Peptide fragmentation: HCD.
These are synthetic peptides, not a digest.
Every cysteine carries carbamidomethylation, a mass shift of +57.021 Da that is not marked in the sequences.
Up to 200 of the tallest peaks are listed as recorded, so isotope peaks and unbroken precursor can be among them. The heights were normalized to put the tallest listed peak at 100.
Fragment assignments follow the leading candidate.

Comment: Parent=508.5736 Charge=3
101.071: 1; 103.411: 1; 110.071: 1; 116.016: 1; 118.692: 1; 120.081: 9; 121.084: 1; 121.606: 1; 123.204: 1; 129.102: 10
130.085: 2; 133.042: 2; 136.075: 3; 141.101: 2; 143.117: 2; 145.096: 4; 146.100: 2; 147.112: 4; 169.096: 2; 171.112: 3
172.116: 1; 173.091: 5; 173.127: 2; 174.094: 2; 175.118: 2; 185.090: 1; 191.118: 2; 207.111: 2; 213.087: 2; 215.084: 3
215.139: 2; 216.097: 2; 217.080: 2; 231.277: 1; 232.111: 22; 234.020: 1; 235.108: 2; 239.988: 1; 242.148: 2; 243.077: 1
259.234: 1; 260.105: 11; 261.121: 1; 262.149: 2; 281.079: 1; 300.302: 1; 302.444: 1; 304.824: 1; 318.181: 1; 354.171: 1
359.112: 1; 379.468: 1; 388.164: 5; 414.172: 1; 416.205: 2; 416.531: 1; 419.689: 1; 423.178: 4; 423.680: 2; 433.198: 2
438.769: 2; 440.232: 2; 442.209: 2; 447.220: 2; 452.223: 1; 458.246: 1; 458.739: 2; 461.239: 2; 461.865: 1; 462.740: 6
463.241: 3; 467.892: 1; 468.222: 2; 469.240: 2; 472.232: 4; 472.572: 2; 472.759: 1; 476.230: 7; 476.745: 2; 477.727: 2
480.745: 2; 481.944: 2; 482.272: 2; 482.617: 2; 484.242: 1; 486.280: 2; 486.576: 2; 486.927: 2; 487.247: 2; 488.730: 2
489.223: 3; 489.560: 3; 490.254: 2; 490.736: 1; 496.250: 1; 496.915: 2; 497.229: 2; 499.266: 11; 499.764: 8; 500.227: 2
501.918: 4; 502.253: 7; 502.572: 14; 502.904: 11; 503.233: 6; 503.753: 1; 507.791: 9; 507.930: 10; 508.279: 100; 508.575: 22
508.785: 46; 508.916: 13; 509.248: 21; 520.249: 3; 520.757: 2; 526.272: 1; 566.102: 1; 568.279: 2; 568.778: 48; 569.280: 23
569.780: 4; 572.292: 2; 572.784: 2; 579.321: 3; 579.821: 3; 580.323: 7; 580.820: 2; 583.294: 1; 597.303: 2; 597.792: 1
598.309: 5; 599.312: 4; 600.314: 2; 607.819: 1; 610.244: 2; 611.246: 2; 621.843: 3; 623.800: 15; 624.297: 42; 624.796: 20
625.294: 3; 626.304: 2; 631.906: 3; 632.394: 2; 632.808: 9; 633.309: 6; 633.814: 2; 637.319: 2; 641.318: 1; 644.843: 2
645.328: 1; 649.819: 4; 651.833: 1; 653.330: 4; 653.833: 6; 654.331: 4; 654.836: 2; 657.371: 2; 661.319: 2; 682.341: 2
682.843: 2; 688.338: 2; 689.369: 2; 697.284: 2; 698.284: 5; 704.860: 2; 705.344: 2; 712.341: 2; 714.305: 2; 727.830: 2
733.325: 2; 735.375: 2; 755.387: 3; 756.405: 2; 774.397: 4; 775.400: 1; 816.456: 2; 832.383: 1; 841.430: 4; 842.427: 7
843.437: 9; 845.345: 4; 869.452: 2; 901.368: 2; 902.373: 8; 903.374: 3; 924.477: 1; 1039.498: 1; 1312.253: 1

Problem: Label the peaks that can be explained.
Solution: 101.07 (immonium Q) | 120.08 (immonium F) | 121.08 (immonium F 13C) | 133.04 (a1) | 175.12 (y1) | 185.09 (internal PD-CO) | 213.09 (internal PD) | 232.11 (a2) | 260.11 (b2) | 262.15 (y2) | 318.18 (internal AFV) | 388.16 (b3) | 462.74 (y8(2+)) | 463.24 (y8(2+) 13C) | 502.57 (precursor-H2O(3+)) | 502.90 (precursor-H2O(3+) 13C) | 508.58 (precursor(3+)) | 520.25 (y9(2+)) | 568.78 (y10(2+)) | 569.28 (y10(2+) 13C) | 569.78 (y10(2+) 13C2) | 579.32 (y5) | 623.80 (y11-H2O(2+)) | 624.30 (y11-NH3(2+)) | 624.80 (y11-NH3(2+) 13C) | 625.29 (y11-NH3(2+) 13C2) | 632.81 (y11(2+)) | 633.31 (y11(2+) 13C) | 633.81 (y11(2+) 13C2) | 682.34 (y12(2+)) | 682.84 (y12(2+) 13C) | 924.48 (y8) | 1039.50 (y9)

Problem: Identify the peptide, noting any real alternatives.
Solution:
1) CVQPDCGKAFVSR, probability 99%

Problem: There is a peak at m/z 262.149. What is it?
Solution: m/z 262.149, ion y2, the last 2 residues (SR), charge 1+.

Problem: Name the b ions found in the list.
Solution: b2 and b3.

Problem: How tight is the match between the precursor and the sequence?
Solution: The deviation from the calculated m/z of 508.5746 is -2.0 ppm.

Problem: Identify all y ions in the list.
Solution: y1, y2, y5, y8, y9, y10, y11 and y12.